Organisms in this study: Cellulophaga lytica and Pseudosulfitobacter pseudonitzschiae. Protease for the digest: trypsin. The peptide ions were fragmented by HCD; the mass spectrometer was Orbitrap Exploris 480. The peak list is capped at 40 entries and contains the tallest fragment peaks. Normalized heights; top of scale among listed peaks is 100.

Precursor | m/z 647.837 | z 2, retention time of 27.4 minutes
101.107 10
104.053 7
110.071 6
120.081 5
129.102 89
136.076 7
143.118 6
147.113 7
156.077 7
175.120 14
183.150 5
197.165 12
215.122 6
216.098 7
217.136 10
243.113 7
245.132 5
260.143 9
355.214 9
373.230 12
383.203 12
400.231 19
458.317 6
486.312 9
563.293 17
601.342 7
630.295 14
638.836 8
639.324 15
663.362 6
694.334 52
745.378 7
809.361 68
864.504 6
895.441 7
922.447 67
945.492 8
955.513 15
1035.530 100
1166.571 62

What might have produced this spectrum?
1. KMLLDMYPQR (firm)

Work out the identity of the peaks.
{"y1": 175.120, "y3": 400.231, "y4": 563.293, "y5": 694.334, "y6": 809.361, "y7": 922.447, "y8": 1035.530, "y9": 1166.571, "b2": 260.143, "b3": 373.230, "b4": 486.312, "b5": 601.342, "b7": 895.441, "y3-NH3": 383.203, "b3-H2O": 355.214, "a1": 101.107, "a4": 458.317, "precursor-H2O²⁺": 638.836, "precursor-NH3²⁺": 639.324, "internal ML-CO": 217.136, "internal ML": 245.132, "immonium M": 104.053, "immonium Y": 136.076}